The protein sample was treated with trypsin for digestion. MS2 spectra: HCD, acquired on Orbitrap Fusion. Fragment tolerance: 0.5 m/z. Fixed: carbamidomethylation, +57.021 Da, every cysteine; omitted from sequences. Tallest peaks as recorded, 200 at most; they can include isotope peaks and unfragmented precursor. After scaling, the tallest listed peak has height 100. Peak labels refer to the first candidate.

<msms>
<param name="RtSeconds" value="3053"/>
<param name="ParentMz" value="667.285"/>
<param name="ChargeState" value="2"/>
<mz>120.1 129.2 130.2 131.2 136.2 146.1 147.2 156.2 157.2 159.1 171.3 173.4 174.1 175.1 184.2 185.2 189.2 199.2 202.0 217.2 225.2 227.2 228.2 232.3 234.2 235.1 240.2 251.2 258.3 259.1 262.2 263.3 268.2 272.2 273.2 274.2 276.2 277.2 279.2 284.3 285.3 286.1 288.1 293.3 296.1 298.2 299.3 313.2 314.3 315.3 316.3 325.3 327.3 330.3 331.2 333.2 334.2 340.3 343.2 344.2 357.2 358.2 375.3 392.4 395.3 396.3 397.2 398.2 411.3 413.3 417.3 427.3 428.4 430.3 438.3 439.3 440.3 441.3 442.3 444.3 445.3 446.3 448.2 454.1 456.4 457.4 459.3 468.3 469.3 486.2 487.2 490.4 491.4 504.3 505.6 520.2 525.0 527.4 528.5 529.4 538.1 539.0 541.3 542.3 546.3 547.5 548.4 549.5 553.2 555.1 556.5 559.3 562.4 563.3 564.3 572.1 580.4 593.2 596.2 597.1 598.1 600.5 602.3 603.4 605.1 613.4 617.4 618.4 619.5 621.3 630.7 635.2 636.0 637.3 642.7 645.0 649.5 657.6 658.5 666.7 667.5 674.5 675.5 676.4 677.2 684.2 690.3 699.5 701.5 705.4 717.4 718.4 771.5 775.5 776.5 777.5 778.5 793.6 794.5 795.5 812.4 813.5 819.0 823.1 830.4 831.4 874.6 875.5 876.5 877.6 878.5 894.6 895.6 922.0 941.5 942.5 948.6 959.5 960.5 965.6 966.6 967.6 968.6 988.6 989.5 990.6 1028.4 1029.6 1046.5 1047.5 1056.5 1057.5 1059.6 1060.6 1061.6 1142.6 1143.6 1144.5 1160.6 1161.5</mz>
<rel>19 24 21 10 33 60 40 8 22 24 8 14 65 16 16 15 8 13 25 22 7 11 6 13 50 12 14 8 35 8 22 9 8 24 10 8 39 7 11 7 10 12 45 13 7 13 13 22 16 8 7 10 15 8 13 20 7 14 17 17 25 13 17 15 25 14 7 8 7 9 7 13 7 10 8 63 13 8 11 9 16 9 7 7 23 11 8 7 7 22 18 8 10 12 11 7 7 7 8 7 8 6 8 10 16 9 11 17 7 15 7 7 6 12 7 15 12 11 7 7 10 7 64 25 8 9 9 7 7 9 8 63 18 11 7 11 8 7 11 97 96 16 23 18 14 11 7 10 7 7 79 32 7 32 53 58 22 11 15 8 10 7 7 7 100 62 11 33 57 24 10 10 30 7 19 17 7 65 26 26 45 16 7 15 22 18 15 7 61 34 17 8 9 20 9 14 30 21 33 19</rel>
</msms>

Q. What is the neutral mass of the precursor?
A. The neutral mass is 1332.555 Da, from (m/z − 1.00728) × 2.

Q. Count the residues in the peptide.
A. 10 residues.

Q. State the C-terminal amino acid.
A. Lysine, symbol K.

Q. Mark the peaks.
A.
y1-H2O	129.2
immonium Y	136.2
a1	146.1
y1	147.2
b1	174.1
y2	276.2
b2	288.1
b3-H2O	357.2
b3	375.3
y3	439.3
y3 M+1	440.3
b4-H2O	486.2
b4	504.3
y4	602.3
y4 M+1	603.4
b5	617.4
precursor-H2O 2+	658.5
y5	717.4
y5 M+1	718.4
y6	830.4
y6 M+1	831.4
y7-H2O	941.5
y7	959.5
y7 M+1	960.5
y8	1046.5
y8 M+1	1047.5
y9-H2O	1142.6
y9	1160.6
y9 M+1	1161.5

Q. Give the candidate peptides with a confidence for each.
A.
- [+42.0106]-MNSELDYYEK	0.99

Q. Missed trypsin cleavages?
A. Zero missed sites.